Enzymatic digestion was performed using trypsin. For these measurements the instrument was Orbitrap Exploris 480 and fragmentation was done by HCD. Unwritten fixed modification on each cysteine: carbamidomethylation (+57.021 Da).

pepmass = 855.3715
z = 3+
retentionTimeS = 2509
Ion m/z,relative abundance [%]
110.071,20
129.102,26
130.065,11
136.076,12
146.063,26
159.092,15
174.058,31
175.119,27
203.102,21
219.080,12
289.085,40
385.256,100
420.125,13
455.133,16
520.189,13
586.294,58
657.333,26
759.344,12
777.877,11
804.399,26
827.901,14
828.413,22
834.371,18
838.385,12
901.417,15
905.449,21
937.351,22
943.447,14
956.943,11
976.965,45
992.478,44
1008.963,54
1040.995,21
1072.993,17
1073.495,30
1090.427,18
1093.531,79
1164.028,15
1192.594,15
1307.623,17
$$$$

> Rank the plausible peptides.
{"[Acetyl]-MDMQSQM[Oxidation]TRPYGHDQAEDPIR": "secure, 99%"}

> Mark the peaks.
175.119 is y1; 385.256 is y3; 828.413 is y7; 943.447 is y8; 827.901 is y14^2; 901.417 is y15^2; 1008.963 is y17^2; 1072.993 is y18^2; 759.344 is y19^3; 174.058 is b1; 289.085 is b2; 420.125 is b3; 1090.427 is b18^2; 976.965 is y17-CH4SO^2; 1040.995 is y18-CH4SO^2; 146.063 is a1; 110.071 is imm(H); 136.076 is imm(Y); 1073.495 is y18^2+i